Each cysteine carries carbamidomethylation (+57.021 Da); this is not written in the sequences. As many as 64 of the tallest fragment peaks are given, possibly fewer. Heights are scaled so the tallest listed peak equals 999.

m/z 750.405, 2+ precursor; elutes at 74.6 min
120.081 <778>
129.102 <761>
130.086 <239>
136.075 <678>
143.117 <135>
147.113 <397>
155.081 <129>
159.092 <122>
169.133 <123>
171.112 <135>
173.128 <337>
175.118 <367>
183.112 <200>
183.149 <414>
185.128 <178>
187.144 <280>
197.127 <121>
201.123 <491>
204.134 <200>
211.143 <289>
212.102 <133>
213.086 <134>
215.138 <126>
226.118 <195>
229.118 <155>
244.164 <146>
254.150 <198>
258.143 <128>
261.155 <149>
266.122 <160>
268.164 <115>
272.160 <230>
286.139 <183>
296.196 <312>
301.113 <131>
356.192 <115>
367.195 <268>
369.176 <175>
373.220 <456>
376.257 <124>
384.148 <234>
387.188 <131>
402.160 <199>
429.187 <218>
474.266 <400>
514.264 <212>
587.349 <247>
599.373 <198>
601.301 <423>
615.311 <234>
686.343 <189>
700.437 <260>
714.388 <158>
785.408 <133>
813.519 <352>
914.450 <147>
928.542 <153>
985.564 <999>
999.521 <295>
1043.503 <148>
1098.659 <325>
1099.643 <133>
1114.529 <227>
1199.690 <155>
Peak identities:
- 175.118: y1 +R
- 373.220: y3 +PT
- 474.266: y4 +T
- 587.349: y5 +L
- 700.437: y6 +L
- 813.519: y7 +L
- 928.542: y8 +D
- 985.564: y9 +G
- 1199.690: y11 +TL
- 301.113: b3 +GDQ
- 402.160: b4 +T
- 356.192: y3-NH3
- 384.148: b4-H2O
- 254.150: internal-TLG-H2O
- 272.160: internal-TLG
- 286.139: internal-LGD
- 387.188: internal-TLGD
Matches:
* GDQTLGDLLLTPTR | confident
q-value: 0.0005
From protein: Trifunctional purine biosynthetic protein adenosine-3 (Gart, Q64737)
Residues: 647-660
Neutral mass: 1498.795 Da
Termini: one end was not made by the enzyme
Order not shown by the fragments: G1-Q3, P12-T13

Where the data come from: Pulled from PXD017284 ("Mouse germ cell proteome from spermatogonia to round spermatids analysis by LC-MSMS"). The sample was sourced from Mus musculus. The sample: material: male germ cells; fraction: fraction 3. Protease used: trypsin. Note that the data were acquired on Q Exactive HF with HCD fragmentation.